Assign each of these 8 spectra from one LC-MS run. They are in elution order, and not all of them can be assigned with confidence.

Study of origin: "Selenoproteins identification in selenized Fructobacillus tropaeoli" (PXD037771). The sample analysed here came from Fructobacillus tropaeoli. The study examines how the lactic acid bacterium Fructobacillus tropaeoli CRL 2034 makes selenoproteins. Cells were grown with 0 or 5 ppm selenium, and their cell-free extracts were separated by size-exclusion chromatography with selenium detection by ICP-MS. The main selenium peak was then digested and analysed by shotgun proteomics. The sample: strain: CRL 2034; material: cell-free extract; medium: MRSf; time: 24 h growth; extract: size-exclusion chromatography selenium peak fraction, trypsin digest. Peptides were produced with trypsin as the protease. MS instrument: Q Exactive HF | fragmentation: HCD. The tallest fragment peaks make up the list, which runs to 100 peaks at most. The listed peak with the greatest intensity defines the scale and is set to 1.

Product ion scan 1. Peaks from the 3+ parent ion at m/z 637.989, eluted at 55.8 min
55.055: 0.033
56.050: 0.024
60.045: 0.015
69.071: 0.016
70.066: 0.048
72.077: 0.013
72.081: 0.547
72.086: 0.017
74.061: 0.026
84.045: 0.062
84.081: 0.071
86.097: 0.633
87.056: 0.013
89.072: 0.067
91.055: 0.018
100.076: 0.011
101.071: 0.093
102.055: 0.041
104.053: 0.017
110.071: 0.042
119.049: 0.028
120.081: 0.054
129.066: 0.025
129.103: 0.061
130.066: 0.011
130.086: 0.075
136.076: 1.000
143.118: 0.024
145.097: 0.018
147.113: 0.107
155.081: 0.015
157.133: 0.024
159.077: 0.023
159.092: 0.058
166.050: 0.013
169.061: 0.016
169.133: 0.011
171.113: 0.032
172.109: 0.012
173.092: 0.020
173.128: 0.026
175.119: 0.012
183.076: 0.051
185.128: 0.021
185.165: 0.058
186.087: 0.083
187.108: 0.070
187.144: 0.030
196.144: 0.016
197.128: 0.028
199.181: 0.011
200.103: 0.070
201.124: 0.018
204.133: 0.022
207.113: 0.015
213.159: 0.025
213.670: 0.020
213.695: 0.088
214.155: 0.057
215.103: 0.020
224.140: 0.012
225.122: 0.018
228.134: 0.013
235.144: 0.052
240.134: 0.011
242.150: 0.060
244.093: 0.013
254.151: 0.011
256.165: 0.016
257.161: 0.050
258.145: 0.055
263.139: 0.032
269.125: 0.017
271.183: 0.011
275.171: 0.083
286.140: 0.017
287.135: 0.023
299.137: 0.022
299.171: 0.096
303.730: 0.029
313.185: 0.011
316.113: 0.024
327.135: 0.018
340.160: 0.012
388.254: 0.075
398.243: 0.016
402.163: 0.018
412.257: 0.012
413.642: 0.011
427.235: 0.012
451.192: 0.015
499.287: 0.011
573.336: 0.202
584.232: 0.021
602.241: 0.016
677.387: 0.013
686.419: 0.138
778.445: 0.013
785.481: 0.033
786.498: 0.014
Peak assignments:
m/z 136.076: imm(Y)
m/z 86.097: imm(L/I)
m/z 72.081: imm(V)
m/z 573.336: y5
m/z 686.419: y6
m/z 147.113: y1
m/z 299.171: int(LGQ)
m/z 101.071: imm(Q)
m/z 186.087: int(GQ)
m/z 275.171: y2
m/z 388.254: y3
m/z 130.086: y1-NH3
m/z 84.081: imm(K-NH3)
m/z 200.103: b2
m/z 84.045: imm(E-H2O)
m/z 129.103: y1-H2O
m/z 242.150: int(QI)
m/z 185.165: int(VL-CO)
m/z 214.155: int(QI-CO)
m/z 258.145: y2-NH3
m/z 235.144: int(YV-CO)
m/z 183.076: b2-NH3
m/z 257.161: y2-H2O
m/z 102.055: imm(E)
m/z 785.481: y7
m/z 171.113: int(LG)
m/z 263.139: int(YV)
m/z 74.061: y1^2
m/z 213.159: int(VL)
m/z 316.113: int(DEA)
m/z 143.118: int(LG-CO)
m/z 287.135: b3
m/z 159.077: int(SA)
m/z 299.137: int(YY-CO)
m/z 584.232: b6-NH3
m/z 402.163: int(SAQD)
m/z 327.135: int(YY)
m/z 269.125: b3-H2O
m/z 60.045: imm(S)
m/z 244.093: int(QD)
m/z 172.109: a2
m/z 412.257: int(LGQI)
m/z 340.160: b4-H2O
m/z 499.287: y4-NH3
Ranked matches: {"AQSAQDEAYYVLGQIQK": "99%"}
Chemical formula: C84H130N22O29
Theoretical neutral mass: 1910.9374 Da

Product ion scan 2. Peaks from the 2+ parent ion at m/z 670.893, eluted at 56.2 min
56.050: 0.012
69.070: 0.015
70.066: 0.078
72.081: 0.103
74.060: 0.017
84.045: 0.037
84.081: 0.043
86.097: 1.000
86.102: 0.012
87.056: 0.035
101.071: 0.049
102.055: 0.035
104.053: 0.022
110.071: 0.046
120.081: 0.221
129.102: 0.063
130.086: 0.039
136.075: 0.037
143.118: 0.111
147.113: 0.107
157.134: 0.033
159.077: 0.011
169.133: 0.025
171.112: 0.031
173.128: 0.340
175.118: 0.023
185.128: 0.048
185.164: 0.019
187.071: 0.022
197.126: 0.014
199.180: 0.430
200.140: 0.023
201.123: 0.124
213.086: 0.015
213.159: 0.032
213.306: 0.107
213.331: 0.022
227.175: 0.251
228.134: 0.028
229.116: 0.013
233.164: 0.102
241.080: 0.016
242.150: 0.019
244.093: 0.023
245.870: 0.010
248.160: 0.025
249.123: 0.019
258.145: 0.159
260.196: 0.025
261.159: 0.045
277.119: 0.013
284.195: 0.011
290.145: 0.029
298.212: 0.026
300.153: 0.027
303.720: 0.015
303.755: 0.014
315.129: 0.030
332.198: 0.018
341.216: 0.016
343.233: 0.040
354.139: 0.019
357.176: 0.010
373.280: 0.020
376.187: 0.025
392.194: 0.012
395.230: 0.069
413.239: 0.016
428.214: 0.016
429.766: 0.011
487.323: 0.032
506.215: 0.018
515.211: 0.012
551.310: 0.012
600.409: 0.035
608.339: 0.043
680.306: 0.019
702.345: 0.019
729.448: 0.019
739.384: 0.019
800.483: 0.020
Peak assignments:
m/z 86.097: imm(L/I)
m/z 199.180: a2
m/z 227.175: b2
m/z 147.113: y1
m/z 395.230: b4-H2O
m/z 129.102: y1-H2O
m/z 101.071: imm(Q)
m/z 185.128: int(LA)
m/z 84.081: imm(K-NH3)
m/z 130.086: y1-NH3
m/z 84.045: imm(E-H2O)
m/z 600.409: y5
m/z 102.055: imm(E)
m/z 87.056: imm(N)
m/z 157.134: int(LA-CO)
m/z 487.323: y4
m/z 315.129: int(ADQ)
m/z 228.134: int(LN)
m/z 300.153: int(LAD)
m/z 298.212: b3
m/z 260.196: y2
m/z 244.093: int(DQ)
m/z 200.140: int(LN-CO)
m/z 187.071: int(AD)
m/z 800.483: y7
m/z 373.280: y3
m/z 729.448: y6
m/z 341.216: int(LNL)
m/z 413.239: b4
m/z 428.214: int(LADQ)
m/z 159.077: int(AD-CO)
m/z 357.176: int(ELN)
Ranked matches: {"LLADQAELNLLK": "99%"}
Chemical formula: C60H105N15O19
Theoretical neutral mass: 1339.7711 Da
Taxon: Fructobacillus tropaeoli

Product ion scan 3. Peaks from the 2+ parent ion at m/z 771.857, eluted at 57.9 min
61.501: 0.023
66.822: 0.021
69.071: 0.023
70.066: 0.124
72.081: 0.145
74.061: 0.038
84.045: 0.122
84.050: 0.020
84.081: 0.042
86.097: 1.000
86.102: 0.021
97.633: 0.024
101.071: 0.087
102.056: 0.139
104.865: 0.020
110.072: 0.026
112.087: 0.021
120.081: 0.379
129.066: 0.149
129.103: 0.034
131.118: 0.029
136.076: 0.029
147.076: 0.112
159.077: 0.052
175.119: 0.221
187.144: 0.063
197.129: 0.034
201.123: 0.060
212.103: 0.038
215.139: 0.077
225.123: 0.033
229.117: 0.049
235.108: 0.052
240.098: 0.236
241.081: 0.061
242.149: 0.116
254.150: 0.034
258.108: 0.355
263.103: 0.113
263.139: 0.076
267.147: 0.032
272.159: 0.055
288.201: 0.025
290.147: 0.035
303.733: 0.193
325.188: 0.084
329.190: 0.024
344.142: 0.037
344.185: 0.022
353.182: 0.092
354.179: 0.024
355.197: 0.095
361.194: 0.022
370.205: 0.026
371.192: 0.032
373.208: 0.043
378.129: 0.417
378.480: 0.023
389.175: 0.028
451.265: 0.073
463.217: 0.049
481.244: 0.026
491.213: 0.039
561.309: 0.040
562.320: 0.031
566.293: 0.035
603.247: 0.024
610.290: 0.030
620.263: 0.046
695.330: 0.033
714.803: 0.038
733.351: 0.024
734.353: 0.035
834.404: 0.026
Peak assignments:
m/z 86.097: imm(L/I)
m/z 378.129: b3
m/z 120.081: imm(F)
m/z 175.119: y1
m/z 102.056: imm(E)
m/z 84.045: imm(E-H2O)
m/z 263.103: b2
m/z 235.108: a2
m/z 463.217: a4
m/z 620.263: y5
m/z 491.213: b4
m/z 74.061: imm(T)
m/z 290.147: y2
m/z 733.351: y6
m/z 112.087: imm(R-NH3)
Ranked matches: {"FDDLFATINSEDR": "99%"}
Chemical formula: C67H99N17O25
Theoretical neutral mass: 1541.6998 Da

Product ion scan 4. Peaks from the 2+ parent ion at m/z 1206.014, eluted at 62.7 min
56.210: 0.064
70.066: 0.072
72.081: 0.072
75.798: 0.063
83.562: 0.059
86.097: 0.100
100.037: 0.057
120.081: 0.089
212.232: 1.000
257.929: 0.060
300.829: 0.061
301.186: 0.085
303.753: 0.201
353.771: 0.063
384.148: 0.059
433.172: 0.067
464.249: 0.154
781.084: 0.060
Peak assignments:
m/z 464.249: y4
m/z 86.097: imm(L/I)
m/z 120.081: imm(F)
m/z 301.186: y3
m/z 70.066: imm(P)
m/z 433.172: int(DM(ox)GL)
Ranked matches: {"AMDDM(ox)GLDYFEAPGEAAFYGPK": "30%", "AM(ox)DDMGLDYFEAPGEAAFYGPK": "25%", "anything else": "45%"}
These differ only in where the modification sits.

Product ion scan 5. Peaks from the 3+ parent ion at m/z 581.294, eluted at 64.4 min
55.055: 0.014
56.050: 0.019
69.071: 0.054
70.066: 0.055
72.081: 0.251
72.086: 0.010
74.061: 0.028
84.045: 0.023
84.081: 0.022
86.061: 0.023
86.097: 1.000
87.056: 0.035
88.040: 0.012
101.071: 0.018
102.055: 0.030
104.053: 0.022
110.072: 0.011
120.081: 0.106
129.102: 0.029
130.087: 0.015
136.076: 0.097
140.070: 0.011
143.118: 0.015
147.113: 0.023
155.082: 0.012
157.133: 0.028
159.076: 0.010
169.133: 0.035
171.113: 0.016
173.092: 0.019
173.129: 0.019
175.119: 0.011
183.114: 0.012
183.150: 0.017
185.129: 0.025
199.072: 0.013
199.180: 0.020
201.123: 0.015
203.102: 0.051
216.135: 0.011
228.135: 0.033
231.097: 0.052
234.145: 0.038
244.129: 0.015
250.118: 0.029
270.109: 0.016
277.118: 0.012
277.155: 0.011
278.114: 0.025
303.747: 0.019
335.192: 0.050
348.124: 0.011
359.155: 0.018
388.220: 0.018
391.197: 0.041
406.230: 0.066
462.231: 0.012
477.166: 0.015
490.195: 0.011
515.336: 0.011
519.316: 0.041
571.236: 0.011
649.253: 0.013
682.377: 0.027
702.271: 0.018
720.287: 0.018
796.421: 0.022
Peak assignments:
m/z 86.097: imm(L/I)
m/z 136.076: imm(Y)
m/z 406.230: y4
m/z 231.097: b2
m/z 203.102: a2
m/z 335.192: y3
m/z 519.316: y5
m/z 391.197: int(INY)
m/z 234.145: y2
m/z 87.056: imm(N)
m/z 228.135: int(IN)
m/z 102.055: imm(E)
m/z 250.118: int(NY-CO)
m/z 129.102: y1-H2O
m/z 74.061: y1^2
m/z 157.133: int(AI-CO)
m/z 682.377: y6
m/z 185.129: int(AI)
m/z 278.114: int(NY)
m/z 147.113: y1
m/z 84.045: imm(E-H2O)
m/z 796.421: y7
m/z 104.053: imm(M)
m/z 84.081: imm(K-NH3)
m/z 173.092: int(TA)
m/z 702.271: b7-H2O
m/z 359.155: int(DTAA)
m/z 388.220: y4-H2O
m/z 720.287: b7
m/z 130.087: y1-NH3
m/z 244.129: int(TAA)
m/z 477.166: b4
m/z 649.253: b6
m/z 88.040: imm(D)
m/z 155.082: int(TA-H2O)
m/z 277.155: int(YL)
m/z 216.135: y2-H2O
m/z 348.124: int(MDT)
Ranked matches: {"TEMDTAAIINYLATSK": "99%"}
Chemical formula: C75H124N18O27S
Theoretical neutral mass: 1740.8604 Da

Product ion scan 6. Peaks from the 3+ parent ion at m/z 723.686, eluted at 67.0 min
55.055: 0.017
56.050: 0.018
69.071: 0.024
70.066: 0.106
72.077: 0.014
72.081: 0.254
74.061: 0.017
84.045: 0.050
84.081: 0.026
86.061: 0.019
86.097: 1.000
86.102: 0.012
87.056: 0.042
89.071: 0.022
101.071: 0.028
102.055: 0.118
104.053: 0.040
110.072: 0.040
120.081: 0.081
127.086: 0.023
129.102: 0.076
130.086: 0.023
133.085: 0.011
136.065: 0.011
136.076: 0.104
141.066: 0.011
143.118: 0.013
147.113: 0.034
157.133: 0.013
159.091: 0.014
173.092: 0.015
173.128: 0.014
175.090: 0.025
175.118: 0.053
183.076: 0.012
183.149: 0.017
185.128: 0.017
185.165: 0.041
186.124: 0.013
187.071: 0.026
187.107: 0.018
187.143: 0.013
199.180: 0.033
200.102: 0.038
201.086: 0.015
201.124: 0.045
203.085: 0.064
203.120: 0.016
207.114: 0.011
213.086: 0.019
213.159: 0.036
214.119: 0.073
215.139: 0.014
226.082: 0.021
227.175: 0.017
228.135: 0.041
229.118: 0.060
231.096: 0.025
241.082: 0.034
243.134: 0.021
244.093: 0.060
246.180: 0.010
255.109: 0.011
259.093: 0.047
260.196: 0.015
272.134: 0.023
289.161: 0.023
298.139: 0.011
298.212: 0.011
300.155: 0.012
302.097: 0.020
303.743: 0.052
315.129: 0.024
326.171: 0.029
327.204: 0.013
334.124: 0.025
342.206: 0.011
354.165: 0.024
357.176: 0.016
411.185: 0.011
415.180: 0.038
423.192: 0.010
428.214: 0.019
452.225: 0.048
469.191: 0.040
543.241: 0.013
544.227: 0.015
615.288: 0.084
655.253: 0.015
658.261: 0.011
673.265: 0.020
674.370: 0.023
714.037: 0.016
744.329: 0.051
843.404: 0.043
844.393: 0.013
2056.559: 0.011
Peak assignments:
m/z 86.097: imm(L/I)
m/z 72.081: imm(V)
m/z 102.055: a1
m/z 136.076: imm(Y)
m/z 615.288: y4
m/z 229.118: int(LD)
m/z 244.093: int(NE)
m/z 175.118: y1
m/z 744.329: y5
m/z 84.045: imm(E-H2O)
m/z 452.225: y3
m/z 259.093: b2
m/z 201.124: int(LD-CO)
m/z 843.404: y6
m/z 87.056: imm(N)
m/z 228.135: int(IN)
m/z 185.165: int(IV-CO)
m/z 469.191: b4-H2O
m/z 415.180: int(LDAD)
m/z 213.159: int(IV)
m/z 241.082: b2-H2O
m/z 199.180: int(LI-CO)
m/z 187.071: int(DA)
m/z 231.096: a2
m/z 354.165: b3-H2O
m/z 315.129: int(NEA)
m/z 289.161: y2
m/z 272.134: y2-NH3
m/z 226.082: int(NE-H2O)
m/z 243.134: int(EL)
m/z 302.097: int(DAD)
m/z 673.265: b6
m/z 428.214: int(INEA)
m/z 185.128: int(AL)
m/z 227.175: int(LI)
m/z 357.176: int(INE)
m/z 201.086: int(EA)
m/z 655.253: b6-H2O
m/z 173.092: int(EA-CO)
m/z 215.139: int(EL-CO)
m/z 157.133: int(AL-CO)
m/z 300.155: int(LDA)
m/z 183.076: int(EA-H2O)
m/z 298.212: int(ALI)
Ranked matches: {"EELDADINEALIVEYYNR": "90%"}
Chemical formula: C95H145N23O35
Theoretical neutral mass: 2168.0273 Da
Taxon: Fructobacillus tropaeoli

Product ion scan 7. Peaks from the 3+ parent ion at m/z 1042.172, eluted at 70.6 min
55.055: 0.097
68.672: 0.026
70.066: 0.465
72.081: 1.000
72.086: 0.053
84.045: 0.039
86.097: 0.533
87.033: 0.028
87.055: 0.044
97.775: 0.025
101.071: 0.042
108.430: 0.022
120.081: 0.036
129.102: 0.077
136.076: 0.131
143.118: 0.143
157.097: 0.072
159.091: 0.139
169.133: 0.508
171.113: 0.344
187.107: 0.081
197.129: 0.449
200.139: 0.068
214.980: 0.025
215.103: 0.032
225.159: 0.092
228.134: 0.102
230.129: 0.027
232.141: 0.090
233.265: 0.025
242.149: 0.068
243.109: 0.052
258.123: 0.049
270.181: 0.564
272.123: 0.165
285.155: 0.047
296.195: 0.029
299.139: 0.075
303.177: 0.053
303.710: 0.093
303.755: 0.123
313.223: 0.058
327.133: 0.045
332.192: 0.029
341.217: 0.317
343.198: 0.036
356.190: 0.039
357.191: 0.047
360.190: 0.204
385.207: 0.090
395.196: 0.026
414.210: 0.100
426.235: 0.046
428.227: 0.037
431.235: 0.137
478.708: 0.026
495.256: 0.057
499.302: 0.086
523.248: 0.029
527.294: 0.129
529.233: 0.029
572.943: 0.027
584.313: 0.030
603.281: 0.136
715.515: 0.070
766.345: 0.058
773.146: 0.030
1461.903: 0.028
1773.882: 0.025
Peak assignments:
m/z 72.081: imm(V)
m/z 270.181: b3
m/z 86.097: imm(L/I)
m/z 169.133: int(VP-CO)
m/z 70.066: imm(P)
m/z 197.129: int(VP)
m/z 171.113: b2
m/z 341.217: b4
m/z 360.190: int(PVY)
m/z 272.123: int(GVD)
m/z 143.118: a2
m/z 159.091: imm(W)
m/z 431.235: y4
m/z 603.281: y6
m/z 136.076: imm(Y)
m/z 527.294: b5
m/z 228.134: int(NL)
m/z 414.210: y4-NH3
m/z 232.141: y2
m/z 385.207: int(LGVD)
m/z 499.302: a5
m/z 187.107: int(VD-CO)
m/z 129.102: int(GV-CO)
m/z 299.139: int(YY-CO)
m/z 157.097: int(GV)
m/z 200.139: int(NL-CO)
m/z 242.149: int(LQ)
m/z 313.223: a4
m/z 766.345: y7
m/z 303.177: y3
m/z 243.109: int(QN)
m/z 258.123: int(AW)
m/z 285.155: int(NLG)
m/z 357.191: int(VAW)
m/z 426.235: int(PSLQ)
m/z 327.133: int(YY)
m/z 87.055: imm(N)
m/z 101.071: imm(Q)
m/z 356.190: int(LQN)
m/z 84.045: imm(Q-NH3)
m/z 215.103: int(VD)
m/z 584.313: b6
m/z 529.233: y5-NH3
m/z 296.195: int(VPV)
m/z 230.129: int(AW-CO)
Ranked matches: {"GIVAWGDDPSLQNLGVDVPVYYYGDQAGR": "90%"}
Chemical formula: C141H206N36O45
Theoretical neutral mass: 3123.4938 Da
Taxon: Fructobacillus tropaeoli

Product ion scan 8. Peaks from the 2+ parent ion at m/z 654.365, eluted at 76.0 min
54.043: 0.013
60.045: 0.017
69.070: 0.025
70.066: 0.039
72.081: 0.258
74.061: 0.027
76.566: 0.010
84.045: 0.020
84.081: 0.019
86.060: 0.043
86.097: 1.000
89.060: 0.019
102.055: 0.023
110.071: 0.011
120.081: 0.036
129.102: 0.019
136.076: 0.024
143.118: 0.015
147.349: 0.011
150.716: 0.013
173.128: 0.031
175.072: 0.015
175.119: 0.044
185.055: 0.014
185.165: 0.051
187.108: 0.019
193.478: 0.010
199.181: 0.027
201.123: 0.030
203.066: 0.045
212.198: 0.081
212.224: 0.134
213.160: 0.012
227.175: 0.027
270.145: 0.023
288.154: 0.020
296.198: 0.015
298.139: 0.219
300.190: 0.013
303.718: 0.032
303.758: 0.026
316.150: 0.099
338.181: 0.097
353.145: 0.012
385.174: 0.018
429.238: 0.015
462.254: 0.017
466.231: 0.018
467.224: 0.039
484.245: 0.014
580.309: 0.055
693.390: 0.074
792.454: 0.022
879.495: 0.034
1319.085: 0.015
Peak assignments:
m/z 86.097: imm(L/I)
m/z 72.081: imm(V)
m/z 298.139: b3-H2O
m/z 316.150: b3
m/z 338.181: y2
m/z 693.390: y5
m/z 580.309: y4
m/z 185.165: int(VI-CO)
m/z 203.066: b2
m/z 175.119: y1
m/z 467.224: y3
m/z 879.495: y7
m/z 173.128: int(SI-CO)
m/z 201.123: int(SI)
m/z 199.181: int(IL-CO)
m/z 227.175: int(IL)
m/z 136.076: imm(Y)
m/z 102.055: imm(E)
m/z 792.454: y6
m/z 288.154: a3
m/z 84.045: imm(E-H2O)
m/z 187.108: int(SV)
m/z 60.045: imm(S)
m/z 175.072: a2
m/z 429.238: b4
m/z 185.055: b2-H2O
m/z 300.190: int(LSV)
m/z 213.160: int(VI)
Ranked matches: {"DSILSVILEYR": "99%"}
Chemical formula: C59H98N14O19
Theoretical neutral mass: 1306.7133 Da